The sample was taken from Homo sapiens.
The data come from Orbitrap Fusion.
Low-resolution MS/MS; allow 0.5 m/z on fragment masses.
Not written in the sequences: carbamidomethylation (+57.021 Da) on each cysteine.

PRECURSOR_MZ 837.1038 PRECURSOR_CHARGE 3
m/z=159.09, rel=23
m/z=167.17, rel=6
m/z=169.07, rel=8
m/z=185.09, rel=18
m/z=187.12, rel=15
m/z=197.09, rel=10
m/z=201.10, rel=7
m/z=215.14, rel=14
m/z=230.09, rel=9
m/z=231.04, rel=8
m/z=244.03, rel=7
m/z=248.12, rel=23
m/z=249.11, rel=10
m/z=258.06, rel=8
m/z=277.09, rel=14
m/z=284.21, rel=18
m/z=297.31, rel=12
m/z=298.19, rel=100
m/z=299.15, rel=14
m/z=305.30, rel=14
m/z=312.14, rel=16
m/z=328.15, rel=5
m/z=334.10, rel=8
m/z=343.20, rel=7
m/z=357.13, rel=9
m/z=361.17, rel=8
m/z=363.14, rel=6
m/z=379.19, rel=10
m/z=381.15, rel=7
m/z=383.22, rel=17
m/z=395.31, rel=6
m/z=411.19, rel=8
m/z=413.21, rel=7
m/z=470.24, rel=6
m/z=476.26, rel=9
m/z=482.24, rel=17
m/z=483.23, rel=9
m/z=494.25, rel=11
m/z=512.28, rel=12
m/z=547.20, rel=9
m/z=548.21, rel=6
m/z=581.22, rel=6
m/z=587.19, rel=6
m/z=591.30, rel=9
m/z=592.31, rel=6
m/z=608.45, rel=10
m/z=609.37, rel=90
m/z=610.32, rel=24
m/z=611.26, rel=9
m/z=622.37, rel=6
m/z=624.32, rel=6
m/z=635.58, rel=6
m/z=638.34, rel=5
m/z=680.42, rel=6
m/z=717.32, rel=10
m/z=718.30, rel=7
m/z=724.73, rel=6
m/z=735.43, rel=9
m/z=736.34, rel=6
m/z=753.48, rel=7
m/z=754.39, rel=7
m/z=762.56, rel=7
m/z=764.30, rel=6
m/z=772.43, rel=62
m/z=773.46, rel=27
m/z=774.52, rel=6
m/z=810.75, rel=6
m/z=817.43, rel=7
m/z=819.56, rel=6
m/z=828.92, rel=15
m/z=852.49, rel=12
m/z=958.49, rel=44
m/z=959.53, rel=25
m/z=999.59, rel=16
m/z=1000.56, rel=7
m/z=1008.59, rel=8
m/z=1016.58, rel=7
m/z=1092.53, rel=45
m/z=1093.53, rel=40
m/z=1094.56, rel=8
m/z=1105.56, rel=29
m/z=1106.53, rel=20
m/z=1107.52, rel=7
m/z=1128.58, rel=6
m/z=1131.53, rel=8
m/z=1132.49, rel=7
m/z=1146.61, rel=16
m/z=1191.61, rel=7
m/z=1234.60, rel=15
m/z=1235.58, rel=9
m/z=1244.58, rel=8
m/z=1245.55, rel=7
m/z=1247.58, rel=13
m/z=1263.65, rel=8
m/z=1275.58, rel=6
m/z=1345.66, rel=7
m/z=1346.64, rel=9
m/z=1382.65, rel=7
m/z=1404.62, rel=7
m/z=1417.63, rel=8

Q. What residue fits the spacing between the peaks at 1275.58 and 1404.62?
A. A gap of 129.04 fits glutamate (E), residue mass 129.04.

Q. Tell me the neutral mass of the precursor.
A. Neutral mass: 2508.290 Da; formula: (m/z − 1.00728) × 3.

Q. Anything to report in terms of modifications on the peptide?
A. Yes, the peptide is modified: a heavy SILAC label on K2, a heavy SILAC label on K7 and a heavy SILAC label on R19.

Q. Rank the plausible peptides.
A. {"EK(+8)LDQLK(+8)QEFEFWYPVDLR(+10)": "99%"}

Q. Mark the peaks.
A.
159.09 → W immonium
167.17 → y1-H2O
185.09 → y1
248.12 → b2-H2O or b4^2
298.19 → y2
305.30 → y5^2
312.14 → b5^2
361.17 → b3-H2O
379.19 → b3
395.31 → y3-H2O
413.21 → y3
476.26 → b4-H2O
494.25 → b4
512.28 → y4
591.30 → y5-H2O
609.37 → y5
610.32 → y5+i
622.37 → b5
638.34 → b10^2
717.32 → b6-H2O
735.43 → b6
754.39 → y6-H2O
772.43 → y6
773.46 → y6+i
958.49 → y7
959.53 → y7+i
999.59 → b8 or b15^2
1008.59 → y15^2
1105.56 → y8
1128.58 → b9
1234.60 → y9
1235.58 → y9+i
1275.58 → b10
1404.62 → b11

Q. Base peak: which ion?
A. At m/z 298.19 the ion is y2, which denotes the last 2 residues (LR), charge 1+.

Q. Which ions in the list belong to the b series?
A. b3, b4, b5, b6, b9, b10 and b11.